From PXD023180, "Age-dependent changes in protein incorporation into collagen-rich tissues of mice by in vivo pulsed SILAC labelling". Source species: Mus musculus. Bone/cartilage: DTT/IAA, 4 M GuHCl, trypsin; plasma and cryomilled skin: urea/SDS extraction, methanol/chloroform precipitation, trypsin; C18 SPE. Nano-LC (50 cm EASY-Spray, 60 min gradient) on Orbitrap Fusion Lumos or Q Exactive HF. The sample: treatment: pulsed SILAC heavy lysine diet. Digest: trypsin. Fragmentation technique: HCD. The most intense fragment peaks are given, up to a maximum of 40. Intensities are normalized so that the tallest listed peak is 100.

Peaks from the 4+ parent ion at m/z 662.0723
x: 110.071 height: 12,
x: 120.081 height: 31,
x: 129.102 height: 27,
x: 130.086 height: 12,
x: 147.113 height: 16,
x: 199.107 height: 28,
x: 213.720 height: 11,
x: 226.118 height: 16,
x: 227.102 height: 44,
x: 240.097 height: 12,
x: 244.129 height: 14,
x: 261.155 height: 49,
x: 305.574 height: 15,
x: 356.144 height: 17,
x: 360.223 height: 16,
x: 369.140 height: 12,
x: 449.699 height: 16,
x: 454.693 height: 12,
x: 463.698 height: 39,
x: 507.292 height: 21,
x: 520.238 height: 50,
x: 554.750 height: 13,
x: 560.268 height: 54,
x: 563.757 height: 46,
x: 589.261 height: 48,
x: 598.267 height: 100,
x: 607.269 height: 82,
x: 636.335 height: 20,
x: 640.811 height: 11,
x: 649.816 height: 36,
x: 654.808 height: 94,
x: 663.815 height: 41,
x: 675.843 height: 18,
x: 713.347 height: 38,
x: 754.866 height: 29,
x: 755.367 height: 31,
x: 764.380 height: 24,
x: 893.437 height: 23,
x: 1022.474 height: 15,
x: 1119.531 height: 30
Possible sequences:
1. C[Carbamidomethyl]REQQSHLSSIVTPEEQEFVNK (prob. 99%)
Modified residues: carbamidomethylation on C1 | Molecular formula: C111H177N33O40S | Mass error: +1.9 ppm | Explained intensity: 82% | Backbone bonds with an ion: 14 of 21 | Protein match: Aggrecan core protein (Acan, Q61282) | Protein positions: 1950-1971 | Taxon: Mus musculus | Neutral mass: 2644.260 Da | Order taken from the database: C1-H7, E16-Q17
Interpreted peaks:
mz,ion
110.071,immonium H
120.081,immonium F
129.102,y(1)-H2O
130.086,y(1)-NH3
147.113,y(1)
199.107,int(TP)
227.102,int(PE)
244.129,y(2)-NH3
261.155,y(2)
356.144,int(PEE)
360.223,y(3)
454.693,b(7)-H2O++
463.698,b(7)++
507.292,y(4)
520.238,b(8)++
554.750,b(9)-H2O++
560.268,y(9)++
563.757,b(9)++
598.267,b(10)-H2O++
607.269,b(10)++
636.335,y(5)
654.808,b(11)-H2O++
663.815,b(11)++
713.347,b(12)++
754.866,b(13)-H2O++
755.367,b(13)-H2O++ isotope
893.437,y(7)
1022.474,y(8)
1119.531,y(9)